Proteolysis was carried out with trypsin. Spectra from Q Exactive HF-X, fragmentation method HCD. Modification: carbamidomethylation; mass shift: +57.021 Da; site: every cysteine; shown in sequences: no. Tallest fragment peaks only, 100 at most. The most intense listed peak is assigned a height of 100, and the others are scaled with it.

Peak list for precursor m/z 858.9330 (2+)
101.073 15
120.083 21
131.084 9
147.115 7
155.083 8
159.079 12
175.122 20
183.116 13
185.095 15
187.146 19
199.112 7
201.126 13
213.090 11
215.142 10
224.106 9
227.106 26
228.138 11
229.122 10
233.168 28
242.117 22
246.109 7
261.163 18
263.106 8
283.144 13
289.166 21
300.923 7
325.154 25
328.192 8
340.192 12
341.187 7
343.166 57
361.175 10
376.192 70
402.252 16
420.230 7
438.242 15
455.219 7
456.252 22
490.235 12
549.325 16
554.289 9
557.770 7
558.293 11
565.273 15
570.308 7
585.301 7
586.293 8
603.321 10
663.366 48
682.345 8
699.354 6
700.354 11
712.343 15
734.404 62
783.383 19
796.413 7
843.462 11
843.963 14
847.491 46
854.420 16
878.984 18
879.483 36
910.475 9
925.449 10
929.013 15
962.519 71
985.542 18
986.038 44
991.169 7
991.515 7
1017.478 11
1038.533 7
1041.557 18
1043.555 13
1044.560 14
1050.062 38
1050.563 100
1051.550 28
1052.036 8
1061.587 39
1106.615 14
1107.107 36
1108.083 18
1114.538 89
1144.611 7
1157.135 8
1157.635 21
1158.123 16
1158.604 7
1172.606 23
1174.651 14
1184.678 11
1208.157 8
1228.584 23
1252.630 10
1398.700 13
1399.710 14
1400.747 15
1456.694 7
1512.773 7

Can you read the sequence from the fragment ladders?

Precursor (2+) at m/z 858.9330: neutral mass 1715.851 Da.

Take water plus a proton (19.018) as the start and read the y series from the C-terminus:
y1 147.115: +128.097 = K
y 565.273: +418.158 = a gap that this step does not resolve
y 712.343: +147.070 = F
y 783.383: +71.040 = A
y 854.420: +71.037 = A
y 1017.478: +163.058 = Y
y 1114.538: +97.060 = P
y 1228.584: +114.046 = N
y 1456.694: +228.110 = possibly D + L/I, or E + V, or M + P (order not shown)
Taking the last y ion from MH+ leaves 260.16 = possibly F + L/I (order not shown)

b series, N-terminal end first, starting from the mass of a proton (1.007):
b2 261.163: +260.156 = possibly F + L/I (order not shown)
b3 376.192: +115.029 = D
b5 603.321: +227.129 = possibly A + R, or L/I + N, or Q + V (order not shown)

Between the cleavages of b 376.192 and y 1228.584, by the precursor mass: 113.09 = L/I

Reading, N- to C-terminus: [gap 260.156]DLNPYAAF[gap 418.158]K (unresolved stretches are given as masses). Leu and Ile weigh the same, so both are written L.

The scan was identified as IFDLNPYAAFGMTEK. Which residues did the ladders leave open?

IF weighs 260.152, for the gap of 260.156.
GMTE weighs 418.152, for the gap of 418.158.
Whole peptide: calculated 1715.823 Da, measured 1715.851.

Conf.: confident, 99%
Annotated peaks:
y1+: 147.115
y5+: 565.273
y6+: 712.343
y7+: 783.383
y8+: 854.420
y9+: 1017.478
y10+: 1114.538
y10++: 557.770
y11+: 1228.584
y13+: 1456.694
b2+: 261.163
b3+: 376.192
b5+: 603.321
y4-H2O+: 490.235
b5-NH3+: 586.293
a2+: 233.168
int(DLN): 343.166
imm F: 120.083